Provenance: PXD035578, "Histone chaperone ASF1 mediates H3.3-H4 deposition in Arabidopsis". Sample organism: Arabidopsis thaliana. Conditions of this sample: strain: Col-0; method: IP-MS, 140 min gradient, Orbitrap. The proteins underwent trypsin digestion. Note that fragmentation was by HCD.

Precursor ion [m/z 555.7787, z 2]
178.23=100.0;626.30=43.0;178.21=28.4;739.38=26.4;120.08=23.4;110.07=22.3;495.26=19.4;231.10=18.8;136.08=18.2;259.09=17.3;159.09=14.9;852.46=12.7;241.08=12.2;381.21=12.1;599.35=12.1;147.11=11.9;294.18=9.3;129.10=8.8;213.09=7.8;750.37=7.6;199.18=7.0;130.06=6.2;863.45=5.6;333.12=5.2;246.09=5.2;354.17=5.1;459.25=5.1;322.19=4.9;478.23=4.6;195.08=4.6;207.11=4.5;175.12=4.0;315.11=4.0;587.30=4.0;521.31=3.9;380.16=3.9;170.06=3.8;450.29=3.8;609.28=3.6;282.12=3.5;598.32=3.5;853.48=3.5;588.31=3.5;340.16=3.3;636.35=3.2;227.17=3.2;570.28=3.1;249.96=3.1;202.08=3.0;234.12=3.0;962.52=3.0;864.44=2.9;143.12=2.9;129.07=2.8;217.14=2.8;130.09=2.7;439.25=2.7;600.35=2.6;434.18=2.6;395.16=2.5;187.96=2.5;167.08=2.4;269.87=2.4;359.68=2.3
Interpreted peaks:
imm(F): 120.08
y1-H2O: 129.10
y1-NH3: 130.09
y1: 147.11
a2: 231.10
b2-H2O: 241.08
b2: 259.09
y2: 294.18
int. MNS-H2O: 315.11
int. MNS: 333.12
b3-H2O: 354.17
y3: 381.21
y4-NH3: 478.23
y4: 495.26
y5: 626.30
y6: 739.38
y7: 852.46
Proposed sequence: EELIMNSFK
Confidence: near certain, 99%
Theoretical neutral mass: 1109.5427 Da; Precursor mass error: +0.1 ppm; Explained intensity: 40%; Bond coverage: 7 of 8; Measured neutral mass: 1109.543 Da